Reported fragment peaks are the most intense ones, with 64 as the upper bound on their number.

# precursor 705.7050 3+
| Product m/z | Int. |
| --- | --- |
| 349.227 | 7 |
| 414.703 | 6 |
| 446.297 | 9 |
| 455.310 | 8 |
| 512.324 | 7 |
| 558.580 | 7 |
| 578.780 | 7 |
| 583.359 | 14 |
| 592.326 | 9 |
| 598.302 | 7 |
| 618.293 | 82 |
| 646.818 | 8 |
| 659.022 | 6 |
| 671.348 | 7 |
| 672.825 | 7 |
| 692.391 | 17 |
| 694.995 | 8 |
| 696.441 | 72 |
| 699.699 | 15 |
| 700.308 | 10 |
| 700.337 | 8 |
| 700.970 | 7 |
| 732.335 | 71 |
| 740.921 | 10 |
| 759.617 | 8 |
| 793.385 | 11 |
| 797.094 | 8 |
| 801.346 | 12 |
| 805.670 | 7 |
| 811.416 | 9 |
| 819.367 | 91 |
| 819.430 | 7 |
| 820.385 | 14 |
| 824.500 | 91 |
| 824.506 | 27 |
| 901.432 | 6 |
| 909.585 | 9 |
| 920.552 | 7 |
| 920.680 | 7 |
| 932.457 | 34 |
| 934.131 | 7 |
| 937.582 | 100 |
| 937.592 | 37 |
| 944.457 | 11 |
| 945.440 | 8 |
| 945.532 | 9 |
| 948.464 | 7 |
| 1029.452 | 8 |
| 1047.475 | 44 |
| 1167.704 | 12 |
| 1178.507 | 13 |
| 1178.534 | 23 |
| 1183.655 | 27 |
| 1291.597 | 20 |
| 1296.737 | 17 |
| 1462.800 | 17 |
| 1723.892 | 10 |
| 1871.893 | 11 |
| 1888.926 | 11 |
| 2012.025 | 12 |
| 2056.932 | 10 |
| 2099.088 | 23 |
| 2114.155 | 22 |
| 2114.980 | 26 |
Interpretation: LRIEALQLMDLSNPDQMK [high]
Molecular formula: C90H155N25O29S2
Precursor mass error: +3.2 ppm
Share of listed intensity explained: 62%
Bond coverage: 10 of 17
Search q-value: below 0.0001
Assigned peaks: b8 at 937.582 | y7 at 819.367 | b7 at 824.500 | y5 at 618.293 | b6 at 696.441 | y6 at 732.335 | y9 at 1047.475 | y8 at 932.457 | b10 at 1183.655 | y11 at 1291.597 | b12++ at 692.391 | b11 at 1296.737 | parent-H2O+++ at 699.699 | b5 at 583.359 | y10 at 1178.507 | y7-H2O at 801.346 | y14-H2O++ at 793.385 | a8 at 909.585 | b10++ at 592.326 | y9-H2O at 1029.452 | b8-NH3 at 920.552 | b4 at 512.324

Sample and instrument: The sample under study is from Chryseobacterium nematophagum. The sample: material: culture supernatant (secreted proteins); time: overnight culture; extract: TCA precipitation. The enzyme used for digestion was trypsin. Instrument of acquisition: timsTOF HT.